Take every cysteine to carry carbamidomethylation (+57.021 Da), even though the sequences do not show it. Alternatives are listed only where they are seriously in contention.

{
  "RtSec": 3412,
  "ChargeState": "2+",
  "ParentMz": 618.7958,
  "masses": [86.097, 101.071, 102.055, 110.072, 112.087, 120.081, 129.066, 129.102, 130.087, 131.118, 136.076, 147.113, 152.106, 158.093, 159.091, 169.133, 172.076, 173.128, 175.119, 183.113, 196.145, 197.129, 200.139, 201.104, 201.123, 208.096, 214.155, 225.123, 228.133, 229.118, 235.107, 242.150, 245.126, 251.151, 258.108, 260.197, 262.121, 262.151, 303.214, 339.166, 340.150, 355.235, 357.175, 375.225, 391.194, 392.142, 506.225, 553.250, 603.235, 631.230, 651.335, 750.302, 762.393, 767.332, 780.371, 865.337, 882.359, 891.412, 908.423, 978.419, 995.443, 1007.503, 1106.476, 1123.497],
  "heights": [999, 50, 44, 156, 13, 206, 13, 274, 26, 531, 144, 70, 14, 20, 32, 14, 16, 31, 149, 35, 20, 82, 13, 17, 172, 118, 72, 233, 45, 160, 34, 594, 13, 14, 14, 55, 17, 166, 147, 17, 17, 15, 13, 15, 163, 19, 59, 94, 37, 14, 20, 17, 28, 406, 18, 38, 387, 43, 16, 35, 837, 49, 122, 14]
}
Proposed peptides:
* LQLDFNDESR (0.99)
Modifications: none | Theoretical neutral mass: 1235.5782 Da | Intensity explained: 70% | Cleavages seen: 8 of 9 | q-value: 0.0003 | Protein: Fibrinogen C-terminal domain-containing protein (DPMN_007927, A0A9D4MU65) | Location: 51-60 | Order not fixed by the main ion series: F5-N6
Fragment ions:
175.119  y1
262.151  y2
391.194  y3
506.225  y4
767.332  y6
882.359  y7
995.443  y8
1123.497  y9
242.150  b2
355.235  b3
158.093  y1-NH3
245.126  y2-NH3
603.235  y5-NH3
750.302  y6-NH3
865.337  y7-NH3
978.419  y8-NH3
1106.476  y9-NH3
553.250  y9-H2O 2+
225.123  b2-NH3
214.155  a2
201.123  int(LD-CO)
229.118  int(LD)
262.121  int(FN)
357.175  int(QLD)
86.097  Imm-L/I
101.071  Imm-Q
102.055  Imm-E
112.087  Imm-R-NH3
120.081  Imm-F

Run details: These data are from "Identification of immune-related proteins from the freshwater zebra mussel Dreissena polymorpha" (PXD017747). This sample is of Dreissena polymorpha origin. Protease for the digest: trypsin. Instrument of acquisition: Q Exactive HF.